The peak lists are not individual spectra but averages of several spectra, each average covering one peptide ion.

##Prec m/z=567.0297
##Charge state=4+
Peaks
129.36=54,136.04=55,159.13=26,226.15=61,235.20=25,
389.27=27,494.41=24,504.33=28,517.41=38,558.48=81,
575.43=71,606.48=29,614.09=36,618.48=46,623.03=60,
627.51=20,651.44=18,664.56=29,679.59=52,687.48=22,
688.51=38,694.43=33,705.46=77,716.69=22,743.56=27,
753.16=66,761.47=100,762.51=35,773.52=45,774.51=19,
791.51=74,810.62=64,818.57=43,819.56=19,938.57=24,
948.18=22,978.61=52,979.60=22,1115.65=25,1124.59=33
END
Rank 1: VGTPQYDFIEHC[Carbamidomethyl]LSTVDRK
P(correct): 0.99
Mods: carbamidomethylation on C12
Monoisotopic mass: 2264.0896 Da
Bonds covered: 10 of 18
Ions assigned:
* 136.04 = immonium Y
* 517.41 = y4
* 558.48 = y9²⁺
* 618.48 = y5
* 623.03 = y10²⁺
* 679.59 = y11²⁺
* 687.48 = y6-H2O
* 705.46 = y6
* 753.16 = y12²⁺
* 761.47 = b7
* 762.51 = b7 isotope
* 810.62 = y13²⁺
* 818.57 = y7
* 819.56 = y7 isotope
* 978.61 = y8
* 979.60 = y8 isotope
* 1115.65 = y9

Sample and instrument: The specimen is from Zea mays. Note that fragmentation was by HCD. Fragments were measured at unit resolution, so match them within 0.5 m/z.